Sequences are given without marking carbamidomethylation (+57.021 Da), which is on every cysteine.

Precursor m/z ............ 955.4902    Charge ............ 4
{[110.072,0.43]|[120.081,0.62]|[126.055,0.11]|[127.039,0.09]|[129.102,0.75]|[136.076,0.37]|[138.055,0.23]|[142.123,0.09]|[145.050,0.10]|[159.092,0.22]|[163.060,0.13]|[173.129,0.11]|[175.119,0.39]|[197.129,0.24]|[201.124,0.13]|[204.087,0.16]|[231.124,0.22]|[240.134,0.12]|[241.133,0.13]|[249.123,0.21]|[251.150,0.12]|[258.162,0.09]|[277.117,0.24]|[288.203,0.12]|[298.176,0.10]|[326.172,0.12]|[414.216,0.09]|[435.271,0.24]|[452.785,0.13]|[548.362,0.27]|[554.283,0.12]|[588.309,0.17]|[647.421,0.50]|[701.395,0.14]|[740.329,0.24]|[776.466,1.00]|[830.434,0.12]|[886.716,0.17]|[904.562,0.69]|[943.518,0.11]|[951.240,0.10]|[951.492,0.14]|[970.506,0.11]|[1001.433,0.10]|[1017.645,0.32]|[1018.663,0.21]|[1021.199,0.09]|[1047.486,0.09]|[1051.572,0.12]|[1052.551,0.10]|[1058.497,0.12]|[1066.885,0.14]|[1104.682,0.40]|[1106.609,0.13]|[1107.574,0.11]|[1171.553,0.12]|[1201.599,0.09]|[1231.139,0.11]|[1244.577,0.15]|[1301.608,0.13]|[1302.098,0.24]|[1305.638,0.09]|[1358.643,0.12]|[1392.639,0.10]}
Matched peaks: 110.072 immonium H, 120.081 immonium F, 136.076 immonium Y, 159.092 immonium W, 173.129 internal LS-CO, 175.119 y1, 201.124 internal LS, 249.123 a2, 277.117 b2, 288.203 y2, 435.271 y3, 452.785 y7++, 548.362 y4, 647.421 y5, 740.329 b6-H2O, 776.466 y6, 904.562 y7, 951.240 p-NH3++++, 951.492 p-NH3++++ M+1, 1001.433 b8, 1017.645 y8, 1021.199 y24+++, 1066.885 y25+++, 1104.682 y9, 1231.139 y19++, 1244.577 b19++, 1301.608 b20++, 1358.643 b11, 1392.639 b22-H2O++
Peptide matches:
- FESEKHQDILMWNYRDTFFNLSLKEVLFLR - 0.99
Calculated monoisotopic mass: 3817.9290 Da
Matched intensity: 60%
Backbone bonds with an ion: 16 of 29
From protein: N-acetyllactosaminide beta-1,3-N-acetylglucosaminyltransferase 2 (B3GNT2, Q9NY97)
Species: Homo sapiens
Measured neutral mass: 3817.932 Da
Order not fixed by the main ion series: F1-E2, S3-K5, Q7-D8, I9-M11, W12-F19

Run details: This one is from Homo sapiens. Enzyme used for proteolysis: trypsin. MS/MS fragmentation: HCD.